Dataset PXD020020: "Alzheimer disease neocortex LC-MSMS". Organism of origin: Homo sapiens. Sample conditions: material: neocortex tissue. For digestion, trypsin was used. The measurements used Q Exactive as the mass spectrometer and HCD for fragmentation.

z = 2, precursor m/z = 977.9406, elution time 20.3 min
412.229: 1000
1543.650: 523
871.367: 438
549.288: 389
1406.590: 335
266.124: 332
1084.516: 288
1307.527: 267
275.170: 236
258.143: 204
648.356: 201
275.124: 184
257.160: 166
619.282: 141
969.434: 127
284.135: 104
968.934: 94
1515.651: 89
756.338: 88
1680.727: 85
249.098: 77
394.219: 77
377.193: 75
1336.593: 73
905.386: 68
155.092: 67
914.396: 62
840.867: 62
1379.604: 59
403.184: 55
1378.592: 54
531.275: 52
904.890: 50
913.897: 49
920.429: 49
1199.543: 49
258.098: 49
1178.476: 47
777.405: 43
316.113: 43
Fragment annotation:
275.170,y2 +QK
412.229,y3 +H
549.288,y4 +H
648.356,y5 +V
777.405,y6 +E
1084.516,y9 +SGY
1199.543,y10 +D
1336.593,y11 +H
920.429,y15²⁺
316.113,b3 +DAE
619.282,b5 +FR
756.338,b6 +H
871.367,b7 +D
1178.476,b10 +SGY
1307.527,b11 +E
1406.590,b12 +V
1543.650,b13 +H
1680.727,b14 +H
840.867,b14²⁺
904.890,b15²⁺ +Q
257.160,y2-H2O
258.143,y2-NH3
394.219,y3-H2O
531.275,y4-H2O
1378.592,a12
1515.651,a13
968.934,precursor-H2O²⁺
969.434,precursor-NH3²⁺
266.124,int HQ
275.124,int HH
403.184,int HHQ
905.386,b15²⁺ M+1
1379.604,a12 M+1
Call: DAEFRHDSGYEVHHQK
Chance of being right: 99%
Close rivals: none close
PTMs: none
Calculated monoisotopic mass: 1953.8718 Da
Matched intensity: 92%
Bond coverage: 11 of 15
Protein match: Amyloid-beta precursor protein (APP, P05067)
Protein positions: 672-687
Species: Homo sapiens
Specificity: one end was not made by the enzyme
Order taken from the database: A2-E3, F4-R5, S8-Y10